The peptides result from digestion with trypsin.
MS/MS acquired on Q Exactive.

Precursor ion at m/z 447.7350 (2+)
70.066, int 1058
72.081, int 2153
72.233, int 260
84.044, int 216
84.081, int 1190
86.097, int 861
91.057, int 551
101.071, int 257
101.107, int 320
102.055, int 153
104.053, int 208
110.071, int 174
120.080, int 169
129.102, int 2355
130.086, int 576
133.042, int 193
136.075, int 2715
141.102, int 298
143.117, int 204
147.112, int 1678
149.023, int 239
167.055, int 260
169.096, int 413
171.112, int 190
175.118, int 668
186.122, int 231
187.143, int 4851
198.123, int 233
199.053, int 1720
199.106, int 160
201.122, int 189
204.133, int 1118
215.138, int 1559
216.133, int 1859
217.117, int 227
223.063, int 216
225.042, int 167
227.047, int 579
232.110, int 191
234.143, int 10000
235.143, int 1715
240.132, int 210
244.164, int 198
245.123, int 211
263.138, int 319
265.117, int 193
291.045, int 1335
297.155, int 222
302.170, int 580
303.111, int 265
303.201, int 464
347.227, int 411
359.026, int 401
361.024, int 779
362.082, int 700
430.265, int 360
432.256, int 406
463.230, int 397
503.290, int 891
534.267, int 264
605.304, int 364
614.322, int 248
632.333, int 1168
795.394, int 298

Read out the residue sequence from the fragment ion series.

Precursor neutral mass is 893.455 Da (m/z 447.7350, charge state 2+).

y series, reading in from the C-terminus, initial value water plus a proton (19.018):
y1 175.118: +156.100 = R
y? 432.256: +257.138 = possibly E + K, or R + T
y? 503.290: +71.034 = A
y? 632.333: +129.043 = E
y? 795.394: +163.061 = Y
From the last y ion up to MH+: 99.07 = V

From these steps alone: VYEA[257.138]R.

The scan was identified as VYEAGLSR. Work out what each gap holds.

257.138 = GLS (calculated 257.138)
Its calculated mass is 893.461 Da, and the precursor gives 893.455.

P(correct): 99%
Ion assignments: 72.08 imm(V) | 84.04 imm(E-H2O) | 86.10 imm(L/I) | 102.06 imm(E) | 136.08 imm(Y) | 175.12 y1+ | 235.14 a2+ | 245.12 y2-NH3+ | 263.14 b2+ | 432.26 y4+ | 503.29 y5+ | 614.32 y6-H2O+ | 632.33 y6+ | 795.39 y7+